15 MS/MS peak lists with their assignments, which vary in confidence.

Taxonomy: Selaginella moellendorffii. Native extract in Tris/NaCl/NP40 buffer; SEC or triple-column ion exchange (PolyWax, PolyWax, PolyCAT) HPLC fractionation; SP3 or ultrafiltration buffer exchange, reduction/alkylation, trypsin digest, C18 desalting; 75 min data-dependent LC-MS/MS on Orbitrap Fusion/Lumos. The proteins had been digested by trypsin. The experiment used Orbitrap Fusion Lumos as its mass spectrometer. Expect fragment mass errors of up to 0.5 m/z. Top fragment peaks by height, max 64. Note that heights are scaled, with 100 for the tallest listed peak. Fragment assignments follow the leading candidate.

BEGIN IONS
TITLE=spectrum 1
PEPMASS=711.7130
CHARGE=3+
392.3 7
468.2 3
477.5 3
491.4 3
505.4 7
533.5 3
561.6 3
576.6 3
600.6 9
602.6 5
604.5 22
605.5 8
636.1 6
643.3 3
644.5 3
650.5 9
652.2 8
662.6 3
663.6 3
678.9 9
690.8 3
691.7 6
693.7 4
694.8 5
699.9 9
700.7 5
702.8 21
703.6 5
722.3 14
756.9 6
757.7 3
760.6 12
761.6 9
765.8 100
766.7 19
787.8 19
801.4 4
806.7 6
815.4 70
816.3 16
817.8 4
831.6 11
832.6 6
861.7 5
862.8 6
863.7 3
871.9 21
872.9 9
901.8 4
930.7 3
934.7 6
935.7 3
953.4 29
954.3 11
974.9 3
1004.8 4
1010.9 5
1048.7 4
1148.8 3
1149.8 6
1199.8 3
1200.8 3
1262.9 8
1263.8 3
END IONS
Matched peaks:
y5+	533.5
y8+ +NLA	831.6
y9+ +V	930.7
y12+ +PTA	1199.8
y12++	600.6
y14++ +SR	722.3
y16++ +VS	815.4
y17++ +L	871.9
y18++ +Y	953.4
b3+ +LDY	392.3
b4+ +L	505.4
b8+	934.7
b11++ +PTA	602.6
b7-H2O+	760.6
b5+ or y6+	604.5
b14++ or y15++	765.8
y8+ M+1	832.6
b8+ M+1	935.7
Sequence: LDYLVSSRPTAVNLADAAEK
How sure: 0.99
Elemental formula: C93H153N25O32; Monoisotopic mass: 2132.1113 Da

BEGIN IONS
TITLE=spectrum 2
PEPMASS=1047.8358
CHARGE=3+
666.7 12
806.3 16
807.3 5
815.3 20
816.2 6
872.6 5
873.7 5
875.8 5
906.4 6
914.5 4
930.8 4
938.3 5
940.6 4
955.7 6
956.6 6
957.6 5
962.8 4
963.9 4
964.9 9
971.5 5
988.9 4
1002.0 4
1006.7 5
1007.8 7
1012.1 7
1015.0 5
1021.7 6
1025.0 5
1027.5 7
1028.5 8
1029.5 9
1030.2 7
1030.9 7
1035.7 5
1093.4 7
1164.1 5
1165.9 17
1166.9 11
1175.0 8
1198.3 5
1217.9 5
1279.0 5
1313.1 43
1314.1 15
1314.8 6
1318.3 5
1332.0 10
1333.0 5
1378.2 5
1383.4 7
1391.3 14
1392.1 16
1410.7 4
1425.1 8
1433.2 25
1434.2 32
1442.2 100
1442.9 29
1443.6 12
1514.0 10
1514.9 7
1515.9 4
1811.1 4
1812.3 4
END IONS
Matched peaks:
y14+	1514.0
y17+ +PTV	1811.1
b11+	1217.9
b12+ +N	1332.0
b12++	666.7
b15++ +PTV	815.3
b18++ +NNA	964.9
b20++ +WA	1093.4
b21++ +Y	1175.0
b25++	1391.3
y9-NH3+	940.6
b15-H2O++	806.3
b21-H2O++	1165.9
b12+ M+1	1333.0
y14+ M+1	1514.9
y17+ M+1	1812.3
Sequence: GPIENLLDHLDNPTVNNAWAYATNFTPGS
How sure: 0.90
Elemental formula: C140H205N37O46; Monoisotopic mass: 3140.4839 Da; Protein: Chlorophyll a-b binding protein, chloroplastic (Lhcb2-1, D8SUF1); Protein's organism: Selaginella moellendorffii

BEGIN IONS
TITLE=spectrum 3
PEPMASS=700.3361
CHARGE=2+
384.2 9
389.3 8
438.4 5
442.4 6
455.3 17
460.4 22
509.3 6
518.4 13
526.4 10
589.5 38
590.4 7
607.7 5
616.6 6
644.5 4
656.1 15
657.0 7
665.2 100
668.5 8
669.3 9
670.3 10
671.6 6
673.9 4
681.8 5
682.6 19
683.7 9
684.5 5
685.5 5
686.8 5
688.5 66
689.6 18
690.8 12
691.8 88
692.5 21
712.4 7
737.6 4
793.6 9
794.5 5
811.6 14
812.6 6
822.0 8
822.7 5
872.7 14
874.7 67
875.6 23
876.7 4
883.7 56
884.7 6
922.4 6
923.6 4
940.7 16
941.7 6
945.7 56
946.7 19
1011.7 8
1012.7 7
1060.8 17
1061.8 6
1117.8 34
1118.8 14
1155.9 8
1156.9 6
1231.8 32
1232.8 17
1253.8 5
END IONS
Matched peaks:
y4+	389.3
y5+ +A	460.4
y6+ +E	589.5
y7+ +V	688.5
y8+ +W	874.7
y9+ +A	945.7
y10+ +D	1060.8
y11+ +G	1117.8
y12+ +N	1231.8
y12++	616.6
y13++ +P	665.2
b5+	455.3
b6+ +A	526.4
b7+ +W	712.4
b8+ +V	811.6
b9+ +E	940.7
b10+ +A	1011.7
b13+ +GGQ	1253.8
y5-H2O+	442.4
y7-NH3+	671.6
y13-H2O++	656.1
b5-NH3+	438.4
b6-NH3+	509.3
b8-H2O+	793.6
precursor-H2O++	691.8
y6+ M+1	590.4
y7+ M+1	689.6
b8+ M+1	812.6
y8+ M+1	875.6
b9+ M+1	941.7
y9+ M+1	946.7
y10+ M+1	1061.8
y11+ M+1	1118.8
y12+ M+1	1232.8
Sequence: APNGDAWVEAGGQK
How sure: 0.99
Elemental formula: C60H90N18O21; Monoisotopic mass: 1398.6528 Da

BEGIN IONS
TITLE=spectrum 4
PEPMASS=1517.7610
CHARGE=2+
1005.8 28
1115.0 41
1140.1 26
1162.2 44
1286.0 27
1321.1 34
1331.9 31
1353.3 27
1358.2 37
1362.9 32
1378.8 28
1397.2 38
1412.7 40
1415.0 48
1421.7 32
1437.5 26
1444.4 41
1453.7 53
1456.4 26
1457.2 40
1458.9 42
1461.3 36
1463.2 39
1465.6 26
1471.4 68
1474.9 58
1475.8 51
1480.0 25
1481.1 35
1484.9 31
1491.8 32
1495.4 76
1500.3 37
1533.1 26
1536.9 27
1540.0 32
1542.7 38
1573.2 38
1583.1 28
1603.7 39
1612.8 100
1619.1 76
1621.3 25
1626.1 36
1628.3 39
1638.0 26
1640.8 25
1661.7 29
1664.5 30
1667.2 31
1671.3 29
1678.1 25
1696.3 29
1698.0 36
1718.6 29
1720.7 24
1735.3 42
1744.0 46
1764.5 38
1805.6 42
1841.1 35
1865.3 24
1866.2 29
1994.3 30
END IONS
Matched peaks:
y11+	1115.0
y13+ +GN	1286.0
y14+ +E	1415.0
y16+ +GF	1619.1
y18+ +MD	1865.3
y19+ +E	1994.3
y27++	1453.7
y18+ M+1	1866.2
Sequence: EQTLNQLLTEMDGFEGNTGVIVIAATNR
How sure: 0.70
Alternative assignments: LGNYNPHSSLATAASFSSPNKKWMLNAK (0.05)
More than one sequence is compatible with the scan.

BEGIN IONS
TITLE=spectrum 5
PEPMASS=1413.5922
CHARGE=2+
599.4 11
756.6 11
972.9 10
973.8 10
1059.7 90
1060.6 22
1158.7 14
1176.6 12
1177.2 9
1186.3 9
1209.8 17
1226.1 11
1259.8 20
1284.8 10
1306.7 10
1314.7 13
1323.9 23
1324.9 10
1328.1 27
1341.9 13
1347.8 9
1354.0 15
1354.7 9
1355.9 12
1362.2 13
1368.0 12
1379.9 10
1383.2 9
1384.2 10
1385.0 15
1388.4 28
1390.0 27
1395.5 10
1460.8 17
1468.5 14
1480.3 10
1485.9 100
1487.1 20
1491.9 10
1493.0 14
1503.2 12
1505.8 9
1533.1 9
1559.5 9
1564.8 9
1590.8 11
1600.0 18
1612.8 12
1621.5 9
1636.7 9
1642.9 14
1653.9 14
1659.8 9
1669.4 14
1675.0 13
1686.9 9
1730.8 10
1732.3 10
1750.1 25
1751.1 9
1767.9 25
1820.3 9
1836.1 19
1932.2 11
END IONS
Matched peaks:
y6+	756.6
y9+ +STD	1059.7
y10+ +V	1158.7
y11+ +T	1259.8
y13+ +PE	1485.9
y14+ +N	1600.0
y15+ +S	1686.9
y17+ +MN	1932.2
b12+	1341.9
b16+	1767.9
b11-H2O+	1209.8
b12-H2O+	1323.9
b16-H2O+	1750.1
y9+ M+1	1060.6
b12-H2O+ M+1	1324.9
y13+ M+1	1487.1
b16-H2O+ M+1	1751.1
Sequence: EAGFETIM[Oxidation]MNSNPETVSTDYDTSDR
How sure: 0.60
Alternative assignments: EAGFETIMM[Oxidation]NSNPETVSTDYDTSDR (0.30)
The doubt is over which residue is modified.

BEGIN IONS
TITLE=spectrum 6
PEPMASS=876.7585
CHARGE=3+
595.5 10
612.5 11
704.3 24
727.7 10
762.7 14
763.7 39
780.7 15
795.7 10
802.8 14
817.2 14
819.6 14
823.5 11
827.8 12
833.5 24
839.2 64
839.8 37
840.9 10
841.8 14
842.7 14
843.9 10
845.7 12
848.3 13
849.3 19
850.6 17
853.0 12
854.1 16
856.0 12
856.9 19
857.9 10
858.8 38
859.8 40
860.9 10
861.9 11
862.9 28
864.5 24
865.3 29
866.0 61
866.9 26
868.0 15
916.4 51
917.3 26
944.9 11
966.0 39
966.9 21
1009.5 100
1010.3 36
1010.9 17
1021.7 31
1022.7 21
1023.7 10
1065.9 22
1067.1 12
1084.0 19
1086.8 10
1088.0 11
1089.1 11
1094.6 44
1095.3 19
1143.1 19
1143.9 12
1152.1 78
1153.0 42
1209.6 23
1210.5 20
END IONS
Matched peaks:
y16++	966.0
y17++ +S	1009.5
y20++ +DGL	1152.1
y22+++ +PD	839.2
b17++ or y15++	916.4
Sequence: NPDDGLSVVQEFQIGTMFTHHQK
How sure: 0.90
Elemental formula: C115H174N32O37S; Monoisotopic mass: 2627.2438 Da

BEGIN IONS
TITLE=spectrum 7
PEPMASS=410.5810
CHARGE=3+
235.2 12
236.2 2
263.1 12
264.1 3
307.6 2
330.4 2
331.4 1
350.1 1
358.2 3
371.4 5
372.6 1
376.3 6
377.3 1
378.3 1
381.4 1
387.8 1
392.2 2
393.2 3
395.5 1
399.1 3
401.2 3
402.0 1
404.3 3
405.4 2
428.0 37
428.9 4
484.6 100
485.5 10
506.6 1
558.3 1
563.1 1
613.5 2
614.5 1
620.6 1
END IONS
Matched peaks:
y6++	371.4
y7++ +L	428.0
y8++ +L	484.6
b2+ +DF	263.1
b3+ +L	376.3
a2+	235.2
b3+ M+1	377.3
Sequence: DFLLKPELVR
How sure: 0.98
Elemental formula: C58H96N14O15; Monoisotopic mass: 1228.7180 Da

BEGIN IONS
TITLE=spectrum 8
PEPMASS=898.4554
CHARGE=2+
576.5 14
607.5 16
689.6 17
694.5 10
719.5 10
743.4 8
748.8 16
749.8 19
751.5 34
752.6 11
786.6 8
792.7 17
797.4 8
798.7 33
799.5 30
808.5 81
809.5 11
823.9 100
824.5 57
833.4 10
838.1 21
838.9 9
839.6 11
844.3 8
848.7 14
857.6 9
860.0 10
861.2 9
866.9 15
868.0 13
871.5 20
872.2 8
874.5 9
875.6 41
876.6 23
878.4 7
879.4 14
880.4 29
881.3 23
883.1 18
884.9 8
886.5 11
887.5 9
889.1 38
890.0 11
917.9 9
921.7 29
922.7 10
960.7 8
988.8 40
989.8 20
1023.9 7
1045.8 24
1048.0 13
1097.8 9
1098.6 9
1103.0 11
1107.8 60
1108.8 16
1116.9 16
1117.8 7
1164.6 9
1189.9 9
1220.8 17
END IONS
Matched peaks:
y5+	607.5
y6+ +S	694.5
y7+ +G	751.5
y8+ +G	808.5
y9+ +I	921.7
y10+ +W	1107.8
y11+ +I	1220.8
y14++ +AEY	792.7
b5+	576.5
b6+ +I	689.6
b7+ +W	875.6
b8+ +I	988.8
b9+ +G	1045.8
b11+ +GS	1189.9
b7-H2O+	857.6
precursor-H2O++	889.1
y7+ M+1	752.6
y8+ M+1	809.5
b7+ M+1	876.6
y9+ M+1	922.7
b8+ M+1	989.8
y10+ M+1	1108.8
Sequence: VIAEYIWIGGSGM[Oxidation]DLR
How sure: 0.99
Elemental formula: C81H126N20O24S; Monoisotopic mass: 1794.8975 Da

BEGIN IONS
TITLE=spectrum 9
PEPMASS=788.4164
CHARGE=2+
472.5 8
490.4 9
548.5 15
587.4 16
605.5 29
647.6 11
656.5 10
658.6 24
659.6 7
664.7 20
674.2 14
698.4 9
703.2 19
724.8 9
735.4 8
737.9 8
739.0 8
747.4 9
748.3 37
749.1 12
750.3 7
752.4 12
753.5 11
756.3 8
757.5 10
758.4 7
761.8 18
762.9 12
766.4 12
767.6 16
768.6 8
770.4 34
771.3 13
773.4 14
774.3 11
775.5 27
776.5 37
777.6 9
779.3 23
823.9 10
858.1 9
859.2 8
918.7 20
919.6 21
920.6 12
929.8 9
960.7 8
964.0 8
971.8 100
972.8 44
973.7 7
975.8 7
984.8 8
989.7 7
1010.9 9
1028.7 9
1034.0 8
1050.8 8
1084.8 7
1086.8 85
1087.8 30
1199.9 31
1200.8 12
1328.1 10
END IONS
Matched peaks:
y5+	548.5
y6+ +V	647.6
y7+ +Q	775.5
y9+ +PV	971.8
y10+ +D	1086.8
y11+ +L	1199.9
y13++ +GA	664.7
b5+	490.4
b6+ +D	605.5
b9+ +PVQ	929.8
b10+ +V	1028.7
b5-H2O+	472.5
b6-H2O+	587.4
y9+ M+1	972.8
y10+ M+1	1087.8
y11+ M+1	1200.8
Sequence: TFGALDPVQVAQMAK
How sure: 0.99
Elemental formula: C70H114N18O21S; Monoisotopic mass: 1574.8127 Da

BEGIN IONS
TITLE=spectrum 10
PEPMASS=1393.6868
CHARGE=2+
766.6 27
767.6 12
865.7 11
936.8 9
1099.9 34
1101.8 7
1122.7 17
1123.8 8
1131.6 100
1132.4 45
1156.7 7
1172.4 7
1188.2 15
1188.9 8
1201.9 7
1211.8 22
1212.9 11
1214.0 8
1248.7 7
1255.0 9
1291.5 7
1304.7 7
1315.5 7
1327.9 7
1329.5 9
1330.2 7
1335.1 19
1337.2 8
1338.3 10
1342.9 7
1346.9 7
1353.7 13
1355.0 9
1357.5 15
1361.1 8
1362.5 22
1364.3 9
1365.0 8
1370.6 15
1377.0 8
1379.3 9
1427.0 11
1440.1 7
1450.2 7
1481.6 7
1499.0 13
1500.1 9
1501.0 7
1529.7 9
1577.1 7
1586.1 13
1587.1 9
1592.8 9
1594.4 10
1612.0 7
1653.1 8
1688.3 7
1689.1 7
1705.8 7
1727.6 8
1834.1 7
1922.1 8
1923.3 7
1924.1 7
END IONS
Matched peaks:
y7+	766.6
y8+ +V	865.7
y9+ +A	936.8
y11+ +M[Oxidation]Q	1211.8
y14+ +TSV	1499.0
b11+	1201.9
b18+	1922.1
y7+ M+1	767.6
y11+ M+1	1212.9
y14+ M+1	1500.1
b18+ M+1	1923.3
Sequence: GLELIPSENFTSTSVM[Oxidation]QAVGSIM[Oxidation]TNK
How sure: 0.90
Elemental formula: C118H196N30O43S2; Monoisotopic mass: 2785.3514 Da

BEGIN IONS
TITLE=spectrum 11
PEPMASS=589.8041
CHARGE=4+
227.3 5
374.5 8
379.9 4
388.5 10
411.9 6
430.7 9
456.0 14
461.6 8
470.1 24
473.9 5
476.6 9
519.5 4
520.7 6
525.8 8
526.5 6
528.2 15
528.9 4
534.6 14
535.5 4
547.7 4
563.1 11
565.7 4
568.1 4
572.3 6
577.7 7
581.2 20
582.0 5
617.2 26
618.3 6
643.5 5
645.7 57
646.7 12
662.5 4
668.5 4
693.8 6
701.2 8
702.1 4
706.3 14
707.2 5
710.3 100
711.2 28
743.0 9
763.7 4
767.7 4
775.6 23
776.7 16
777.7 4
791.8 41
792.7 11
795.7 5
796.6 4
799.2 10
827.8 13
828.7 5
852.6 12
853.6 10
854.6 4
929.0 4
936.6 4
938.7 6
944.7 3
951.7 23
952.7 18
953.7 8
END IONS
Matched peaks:
y11++	617.2
y12++ +G	645.7
y13++ +E	710.3
y14++ +Y	791.8
y14+++	528.2
b5+	662.5
b6+ +L	775.6
b6++	388.5
b7+ +Y	938.7
b7++	470.1
b8++ +E	534.6
b9++ +G	563.1
y4+ or y12+++	430.7
Sequence: YRVENLYEGPLDDKYAAAIR
How sure: 0.90
Elemental formula: C106H162N28O33; Monoisotopic mass: 2355.1859 Da

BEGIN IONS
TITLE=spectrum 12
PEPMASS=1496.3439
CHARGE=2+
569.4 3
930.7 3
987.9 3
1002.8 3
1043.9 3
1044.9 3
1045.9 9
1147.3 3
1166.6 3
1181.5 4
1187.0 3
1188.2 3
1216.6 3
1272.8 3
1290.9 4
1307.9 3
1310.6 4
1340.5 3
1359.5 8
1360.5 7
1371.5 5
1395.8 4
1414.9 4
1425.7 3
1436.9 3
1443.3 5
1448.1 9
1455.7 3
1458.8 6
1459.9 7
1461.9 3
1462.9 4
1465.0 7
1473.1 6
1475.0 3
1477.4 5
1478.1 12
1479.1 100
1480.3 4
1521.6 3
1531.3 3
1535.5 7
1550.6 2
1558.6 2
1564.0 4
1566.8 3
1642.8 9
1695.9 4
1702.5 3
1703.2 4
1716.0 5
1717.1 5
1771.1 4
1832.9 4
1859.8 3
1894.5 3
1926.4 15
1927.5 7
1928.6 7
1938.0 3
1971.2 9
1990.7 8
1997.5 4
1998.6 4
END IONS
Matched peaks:
y8+	930.7
y9+ +G	987.9
y10+ +G	1044.9
y17+	1716.0
y19+ +PL	1926.4
b14-NH3+	1459.9
y17+ M+1	1717.1
y19+ M+1	1927.5
Sequence: VQEVVLLDVAPLSLGLETAGGVMTTLIPR
How sure: 0.90
Elemental formula: C134H231N33O41S; Monoisotopic mass: 2990.6726 Da

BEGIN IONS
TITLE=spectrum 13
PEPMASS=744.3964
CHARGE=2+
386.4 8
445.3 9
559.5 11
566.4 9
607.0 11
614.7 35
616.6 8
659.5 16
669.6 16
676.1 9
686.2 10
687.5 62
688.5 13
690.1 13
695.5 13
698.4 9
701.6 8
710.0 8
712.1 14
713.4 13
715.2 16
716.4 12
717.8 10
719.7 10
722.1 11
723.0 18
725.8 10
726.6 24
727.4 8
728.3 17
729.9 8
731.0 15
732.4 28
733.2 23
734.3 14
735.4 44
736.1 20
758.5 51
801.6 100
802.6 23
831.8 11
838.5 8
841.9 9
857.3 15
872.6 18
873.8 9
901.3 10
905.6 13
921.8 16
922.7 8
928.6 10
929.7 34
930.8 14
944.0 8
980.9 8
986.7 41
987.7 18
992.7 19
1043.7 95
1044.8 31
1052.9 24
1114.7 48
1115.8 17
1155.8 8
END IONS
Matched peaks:
y7+	801.6
y8+ +A	872.6
y9+ +G	929.7
y10+ +G	986.7
y11+ +G	1043.7
y12+ +A	1114.7
y13++ +I	614.7
b6+	559.5
b7+ +G	616.6
b8+ +A	687.5
b12+	1155.8
b8-H2O+	669.6
y4-NH3+ or b4+	445.3
precursor-H2O++	735.4
b8+ M+1	688.5
y7+ M+1	802.6
y9+ M+1	930.8
y10+ M+1	987.7
y11+ M+1	1044.8
y12+ M+1	1115.8
Sequence: FLIAGGGAPEIEASR
How sure: 0.99
Elemental formula: C66H106N18O21; Monoisotopic mass: 1486.7780 Da; Protein: T-complex protein 1 subunit delta (SELMODRAFT_80665, D8QXT8); Protein's organism: Selaginella moellendorffii

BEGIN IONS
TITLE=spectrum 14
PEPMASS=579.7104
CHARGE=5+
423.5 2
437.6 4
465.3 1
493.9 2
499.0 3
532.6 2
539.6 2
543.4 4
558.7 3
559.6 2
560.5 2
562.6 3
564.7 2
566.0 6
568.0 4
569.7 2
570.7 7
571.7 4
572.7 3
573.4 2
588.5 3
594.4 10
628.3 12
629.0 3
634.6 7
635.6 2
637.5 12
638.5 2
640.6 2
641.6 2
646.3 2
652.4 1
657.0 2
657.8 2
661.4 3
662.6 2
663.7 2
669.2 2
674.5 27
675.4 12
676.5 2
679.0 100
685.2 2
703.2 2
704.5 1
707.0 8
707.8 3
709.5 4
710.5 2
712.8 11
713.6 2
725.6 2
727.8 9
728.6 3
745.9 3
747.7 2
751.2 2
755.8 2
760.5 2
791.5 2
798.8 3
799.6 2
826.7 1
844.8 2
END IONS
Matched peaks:
y20+++	712.8
b6+	661.4
b12++	637.5
b6+ M+1	662.6
Sequence: ALSDHHVLLEGTLLKPNMVTHGSEAPK
How sure: 0.90
Elemental formula: C127H208N36O39S; Monoisotopic mass: 2893.5120 Da

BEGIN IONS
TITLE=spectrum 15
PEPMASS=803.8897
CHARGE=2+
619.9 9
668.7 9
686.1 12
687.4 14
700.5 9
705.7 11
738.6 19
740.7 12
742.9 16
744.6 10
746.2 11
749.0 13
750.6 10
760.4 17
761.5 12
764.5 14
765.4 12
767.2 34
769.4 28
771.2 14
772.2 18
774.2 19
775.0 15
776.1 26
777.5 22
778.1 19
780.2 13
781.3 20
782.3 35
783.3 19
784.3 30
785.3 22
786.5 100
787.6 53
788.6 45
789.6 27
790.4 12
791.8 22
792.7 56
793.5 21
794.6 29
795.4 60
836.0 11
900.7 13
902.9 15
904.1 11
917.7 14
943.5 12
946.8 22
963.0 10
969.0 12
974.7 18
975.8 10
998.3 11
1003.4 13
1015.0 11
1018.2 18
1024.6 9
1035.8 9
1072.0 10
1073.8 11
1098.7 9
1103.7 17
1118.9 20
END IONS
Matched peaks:
y10+	946.8
y12+ +GD	1118.9
b8-H2O+	700.5
Sequence: TNDSAGDGTTTAAVVAR
How sure: 0.90
Elemental formula: C63H107N21O28; Monoisotopic mass: 1605.7594 Da